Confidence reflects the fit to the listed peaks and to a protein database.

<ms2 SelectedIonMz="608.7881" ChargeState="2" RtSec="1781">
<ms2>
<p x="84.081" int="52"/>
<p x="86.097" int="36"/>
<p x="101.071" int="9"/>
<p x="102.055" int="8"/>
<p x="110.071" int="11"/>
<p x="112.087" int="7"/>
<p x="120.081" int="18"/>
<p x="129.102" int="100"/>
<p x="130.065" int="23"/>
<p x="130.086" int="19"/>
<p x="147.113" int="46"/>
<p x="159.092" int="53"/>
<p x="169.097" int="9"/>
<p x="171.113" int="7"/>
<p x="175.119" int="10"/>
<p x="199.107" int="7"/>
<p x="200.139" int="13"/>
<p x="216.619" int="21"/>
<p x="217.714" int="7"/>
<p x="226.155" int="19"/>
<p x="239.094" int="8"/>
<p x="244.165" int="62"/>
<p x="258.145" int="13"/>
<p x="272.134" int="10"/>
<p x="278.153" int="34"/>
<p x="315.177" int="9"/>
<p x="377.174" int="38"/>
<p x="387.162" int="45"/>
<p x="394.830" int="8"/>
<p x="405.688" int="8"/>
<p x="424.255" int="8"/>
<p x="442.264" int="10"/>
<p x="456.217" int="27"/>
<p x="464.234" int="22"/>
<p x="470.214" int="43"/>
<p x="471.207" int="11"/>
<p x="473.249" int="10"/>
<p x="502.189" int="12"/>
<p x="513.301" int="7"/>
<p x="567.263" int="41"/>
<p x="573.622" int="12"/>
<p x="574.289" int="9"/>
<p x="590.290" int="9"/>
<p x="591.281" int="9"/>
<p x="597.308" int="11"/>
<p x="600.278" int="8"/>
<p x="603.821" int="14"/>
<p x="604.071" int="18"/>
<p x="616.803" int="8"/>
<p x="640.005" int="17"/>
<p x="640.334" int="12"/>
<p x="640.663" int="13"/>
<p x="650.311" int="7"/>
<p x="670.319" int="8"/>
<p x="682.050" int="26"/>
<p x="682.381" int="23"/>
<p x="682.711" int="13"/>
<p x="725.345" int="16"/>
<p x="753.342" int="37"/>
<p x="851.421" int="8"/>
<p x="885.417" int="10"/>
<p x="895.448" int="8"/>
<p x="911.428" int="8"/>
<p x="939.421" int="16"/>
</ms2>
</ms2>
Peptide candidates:
1. RGESHWWMK, firm
Modified residues: none
Formula: C55H77N17O13S
Error: +0.7 ppm
Matched intensity: 47%
Bonds covered: 4 of 8
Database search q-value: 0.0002
Residues whose order the peaks leave open: R1-H5
Peaks accounted for: 84.081 = immonium K-NH3; 102.055 = immonium E; 110.071 = immonium H; 112.087 = immonium R-NH3; 129.102 = y1-H2O; 130.086 = y1-NH3; 147.113 = y1; 159.092 = immonium W; 278.153 = y2; 315.177 = a3; 377.174 = b6^2+; 464.234 = y3; 470.214 = b7^2+; 567.263 = b5; 600.278 = precursor-NH3^2+; 650.311 = y4; 725.345 = a6; 753.342 = b6; 911.428 = a7; 939.421 = b7

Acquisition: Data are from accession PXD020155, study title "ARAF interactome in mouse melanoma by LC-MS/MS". The sample was taken from Mus musculus. Conditions of this sample: strain: NRAS-mutated mouse melanoma cells; material: cultured melanoma cells; medium: HAM F-12 with 10% fetal bovine serum; extract: anti-ARAF immunoprecipitation, on-bead tryptic digest. The proteins had been digested by trypsin. Fragmentation: HCD; instrument: Q Exactive HF-X.